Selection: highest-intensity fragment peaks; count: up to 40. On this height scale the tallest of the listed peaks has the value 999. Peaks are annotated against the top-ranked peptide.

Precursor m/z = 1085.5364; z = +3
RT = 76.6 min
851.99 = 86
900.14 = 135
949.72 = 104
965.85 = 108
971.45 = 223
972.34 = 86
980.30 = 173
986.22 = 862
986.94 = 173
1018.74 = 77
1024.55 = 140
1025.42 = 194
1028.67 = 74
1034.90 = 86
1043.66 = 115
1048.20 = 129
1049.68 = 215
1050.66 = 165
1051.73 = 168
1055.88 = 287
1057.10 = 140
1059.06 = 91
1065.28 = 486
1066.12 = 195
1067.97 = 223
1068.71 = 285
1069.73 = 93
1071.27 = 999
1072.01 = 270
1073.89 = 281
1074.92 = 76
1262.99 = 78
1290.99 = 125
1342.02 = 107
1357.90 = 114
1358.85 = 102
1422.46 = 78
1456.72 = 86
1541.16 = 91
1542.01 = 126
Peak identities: none made
Best hit: unidentified

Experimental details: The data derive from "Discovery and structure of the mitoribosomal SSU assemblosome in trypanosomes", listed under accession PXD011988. Organism of origin: Trypanosoma brucei brucei TREU927. The sample: strain: TREU927; material: affinity-purified mitoribosomal small subunit assembly intermediate. Digestion of the proteins employed trypsin. Source instrument: LTQ Orbitrap Elite. Expect fragment mass errors of up to 0.5 m/z.